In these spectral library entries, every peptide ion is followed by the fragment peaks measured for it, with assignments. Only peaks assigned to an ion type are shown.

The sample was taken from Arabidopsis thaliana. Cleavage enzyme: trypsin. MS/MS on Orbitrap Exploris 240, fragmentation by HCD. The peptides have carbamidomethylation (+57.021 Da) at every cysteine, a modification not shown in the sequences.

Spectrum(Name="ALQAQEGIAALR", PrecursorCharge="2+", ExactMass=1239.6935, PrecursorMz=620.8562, peak_mz=[112.087, 157.134, 158.093, 175.119, 185.129, 242.151, 288.206, 313.188, 359.242, 384.225, 430.279, 519.789, 600.384, 729.427, 840.454, 857.488, 911.494, 928.524, 1039.560, 1056.582], rel_int=[6, 100, 16, 67, 40, 13, 9, 37, 13, 10, 29, 34, 56, 54, 9, 59, 7, 96, 17, 25], ion=["imm. R-NH3", "a2", "y1-NH3", "y1", "b2", "int. GIA", "y2", "b3", "y3", "b4", "y4", "y10-H2O^2", "y6", "y7", "y8-NH3", "y8", "y9-NH3", "y9", "y10-NH3", "y10"])
Confidence in the match: 0.99